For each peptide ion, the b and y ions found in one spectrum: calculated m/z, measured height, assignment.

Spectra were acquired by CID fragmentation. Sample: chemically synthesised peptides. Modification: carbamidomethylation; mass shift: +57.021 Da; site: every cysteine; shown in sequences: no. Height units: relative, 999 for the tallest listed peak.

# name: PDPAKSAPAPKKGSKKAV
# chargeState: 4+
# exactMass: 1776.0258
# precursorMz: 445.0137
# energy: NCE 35
mass/charge|height|assignment
159.113|5|y3^2+
189.123|3|y2
197.127|1|y6^3+
213.087|106|b2
223.160|1|y4^2+
239.825|1|y7^3+
255.140|6|b5^2+
282.524|1|y8^3+
295.187|5|y6^2+
298.656|7|b6^2+
310.140|4|b3
314.875|3|y9^3+
317.218|7|y3
334.174|30|b7^2+
338.554|1|y10^3+
354.198|6|b11^3+
359.235|27|y7^2+
370.905|131|y11^3+
381.177|31|b4
394.584|21|y12^3+
396.896|31|b12^3+
415.903|10|b13^3+
423.594|36|y13^3+
445.313|1|y4
466.293|17|y14^3+
466.745|17|b10^2+
471.808|70|y9^2+
487.612|5|b15^3+
489.972|20|y15^3+
507.327|21|y10^2+
509.272|32|b5
522.323|999|y16^3+
530.310|30|b16^3+
530.793|30|b11^2+
532.345|5|y5
555.853|176|y11^2+
560.665|134|y17^3+
589.367|33|y6
591.372|29|y12^2+
594.840|4|b12^2+
596.304|4|b6
623.351|5|b13^2+
634.888|88|y13^2+
667.341|14|b7
698.935|29|y14^2+
717.462|9|y7
730.915|1|b15^2+
734.454|9|y15^2+
764.394|1|b8
794.962|1|b16^2+
830.481|1|b17^2+
835.431|4|b9
845.557|2|y8
932.484|1|b10
942.609|3|y9
1013.647|1|y10
1060.579|1|b11
1110.699|1|y11
1268.769|1|y13

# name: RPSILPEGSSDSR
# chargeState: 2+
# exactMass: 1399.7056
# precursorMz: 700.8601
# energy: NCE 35
mass/charge|height|assignment
254.161|155|b2
262.151|515|y2
341.193|12|b3
369.157|9|y7^2+
377.178|3|y3
397.232|5|b7^2+
417.683|7|y8^2+
454.277|29|b4
464.210|7|y4
469.259|19|b9^2+
474.225|19|y9^2+
551.242|35|y5
567.361|95|b5
570.288|35|b11^2+
574.283|9|y11^2+
608.263|176|y6
622.810|51|y12^2+
664.414|18|b6
737.306|10|y7
793.457|149|b7
834.359|42|y8
850.478|11|b8
937.510|20|b9
947.443|29|y9
1024.542|14|b10
1060.527|20|y10
1139.569|999|b11
1147.559|60|y11
1226.601|34|b12
1244.612|97|y12

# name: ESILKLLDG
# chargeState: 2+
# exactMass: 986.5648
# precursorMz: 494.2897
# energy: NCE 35
mass/charge|height|assignment
191.066|526|y2
217.082|41|b2
273.168|1|y5^2+
286.176|27|b5^2+
304.150|99|y3
330.166|56|b3
386.252|105|y7^2+
399.260|52|b7^2+
417.234|273|y4
443.250|55|b4
456.774|154|b8^2+
545.329|999|y5
571.345|14|b5
658.413|288|y6
684.429|17|b6
771.497|87|y7
797.513|184|b7
858.529|5|y8
912.540|5|b8

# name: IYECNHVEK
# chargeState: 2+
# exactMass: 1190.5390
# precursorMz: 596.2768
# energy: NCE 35
mass/charge|height|assignment
256.645|1|y4^2+
276.155|78|y2
277.155|221|b2
375.224|65|y3
393.682|4|y6^2+
406.197|63|b3
458.203|153|y7^2+
458.703|26|b7^2+
512.283|86|y4
523.224|38|b8^2+
539.735|885|y8^2+
566.228|74|b4
626.326|105|y5
680.271|18|b5
786.356|424|y6
817.330|97|b6
915.399|999|y7
916.398|503|b7
1045.441|167|b8
1078.462|126|y8

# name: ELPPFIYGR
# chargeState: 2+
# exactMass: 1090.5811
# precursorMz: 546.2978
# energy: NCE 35
mass/charge|height|assignment
175.119|3|y1
232.140|40|y2
243.134|22|b2
328.182|2|y5^2+
340.187|3|b3
376.708|1|y6^2+
395.204|174|y3
425.235|999|y7^2+
437.239|2|b4
481.777|2|y8^2+
508.288|58|y4
584.308|2|b5
655.356|6|y5
697.392|5|b6
752.409|32|y6
849.462|92|y7
860.455|1|b7
917.477|2|b8
962.546|1|y8

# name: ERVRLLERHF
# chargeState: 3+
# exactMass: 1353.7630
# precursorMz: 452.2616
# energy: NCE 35
mass/charge|height|assignment
152.076|10|y2^2+
166.086|229|y1
193.113|1|b3^2+
230.127|14|y3^2+
271.164|143|b4^2+
286.151|43|b2
303.145|166|y2
327.706|57|b5^2+
384.248|127|b6^2+
385.219|60|b3
407.732|49|y6^2+
459.246|54|y3
485.783|47|y7^2+
526.820|999|b8^2+
535.317|175|y8^2+
541.320|17|b4
588.289|99|y4
595.349|523|b9^2+
613.367|29|y9^2+
654.405|8|b5
701.373|41|y5
767.489|19|b6
814.457|33|y6
896.531|29|b7
1052.632|4|b8

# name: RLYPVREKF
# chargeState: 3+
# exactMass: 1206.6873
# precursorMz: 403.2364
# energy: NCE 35
mass/charge|height|assignment
166.086|141|y1
212.116|4|y3^2+
217.132|6|b3^2+
265.658|15|b4^2+
270.192|66|b2
290.166|3|y4^2+
294.181|23|y2
315.192|6|b5^2+
339.700|62|y5^2+
388.227|160|y6^2+
423.224|8|y3
433.256|152|b3
457.764|196|b7^2+
469.758|18|y7^2+
521.811|999|b8^2+
526.300|9|y8^2+
579.325|36|y4
629.377|10|b5
678.393|13|y5
775.446|25|y6
785.478|6|b6
914.521|1|b7
938.509|6|y7
1051.594|1|y8

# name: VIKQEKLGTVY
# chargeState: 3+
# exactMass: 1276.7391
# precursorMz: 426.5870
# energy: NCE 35
mass/charge|height|assignment
171.131|1|b3^2+
182.081|374|y1
213.160|72|b2
235.160|1|b4^2+
281.150|11|y2
340.703|1|y6^2+
341.255|7|b3
363.729|12|b6^2+
382.197|3|y3
405.224|7|y7^2+
420.271|9|b7^2+
439.219|1|y4
448.782|3|b8^2+
469.253|12|y8^2+
469.313|12|b4
499.306|99|b9^2+
533.301|160|y9^2+
548.840|999|b10^2+
552.303|5|y5
589.843|56|y10^2+
598.356|41|b5
680.398|2|y6
726.451|7|b6
809.440|1|y7
839.535|3|b7
896.556|1|b8
937.499|1|y8
997.604|3|b9

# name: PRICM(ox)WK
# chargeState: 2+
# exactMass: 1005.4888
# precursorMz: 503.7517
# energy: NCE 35
mass/charge|height|assignment
147.113|124|y1
254.161|356|b2
264.142|24|b4^2+
320.633|7|y4^2+
333.192|371|y2
337.659|89|b5^2+
367.245|126|b3
377.175|27|y5^2+
430.699|249|b6^2+
455.225|152|y6^2+
480.228|148|y3
527.276|327|b4
640.258|111|y4
674.311|823|b5
753.342|339|y5
860.391|999|b6
909.443|12|y6